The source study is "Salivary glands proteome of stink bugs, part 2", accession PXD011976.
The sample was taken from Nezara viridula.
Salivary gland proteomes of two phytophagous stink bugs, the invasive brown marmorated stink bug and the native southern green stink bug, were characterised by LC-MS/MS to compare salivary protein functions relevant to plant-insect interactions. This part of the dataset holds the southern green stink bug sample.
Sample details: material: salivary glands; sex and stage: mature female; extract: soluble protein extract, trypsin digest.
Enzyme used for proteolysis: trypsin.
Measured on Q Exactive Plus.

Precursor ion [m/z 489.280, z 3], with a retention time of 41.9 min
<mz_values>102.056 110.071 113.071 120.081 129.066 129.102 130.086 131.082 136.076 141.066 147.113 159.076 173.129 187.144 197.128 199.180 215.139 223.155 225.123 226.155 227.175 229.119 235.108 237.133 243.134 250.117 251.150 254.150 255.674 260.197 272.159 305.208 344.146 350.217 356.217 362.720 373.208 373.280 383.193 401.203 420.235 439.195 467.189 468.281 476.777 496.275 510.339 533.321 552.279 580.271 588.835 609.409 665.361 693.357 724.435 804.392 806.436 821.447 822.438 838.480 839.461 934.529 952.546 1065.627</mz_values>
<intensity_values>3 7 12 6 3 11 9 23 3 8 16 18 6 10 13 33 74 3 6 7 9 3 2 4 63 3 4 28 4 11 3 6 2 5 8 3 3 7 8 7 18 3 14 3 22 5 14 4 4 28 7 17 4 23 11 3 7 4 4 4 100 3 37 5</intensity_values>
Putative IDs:
  GTIEIIN(+0.98)DVHILK (confident)
Share of listed intensity explained: 85%; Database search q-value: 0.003; Precursor neutral mass: 1464.818 Da; Residues the ladder does not order: G1-T2
Assignments: E immonium 102.056; H immonium 110.071; y1-H2O 129.102; y1-NH3 130.086; a2 131.082; b2-H2O 141.066; y1 147.113; b2 159.076; y3²⁺ 187.144; int TI-H2O 197.128; int II-CO 199.180; int TI 215.139; int HI-CO 223.155; int IE-H2O 225.123; int II 227.175; int IN(+0.98) 229.119; int VH 237.133; int IE 243.134; int HI 251.150; b3-H2O 254.150; y4²⁺ 255.674; y2 260.197; b3 272.159; y5²⁺ 305.208; int IN(+0.98)D 344.146; int VHI 350.217; int IEI 356.217; y6²⁺ 362.720; a4 373.208; y3 373.280; b4-H2O 383.193; b4 401.203; y7²⁺ 420.235; int N(+0.98)DVH 467.189; y8²⁺ 476.777; b5-H2O 496.275; y4 510.339; y9²⁺ 533.321; y10-H2O²⁺ 588.835; y5 609.409; y6 724.435; y7-H2O 821.447; y7-NH3 822.438; y7 839.461; y8-H2O 934.529; y8 952.546; y9 1065.627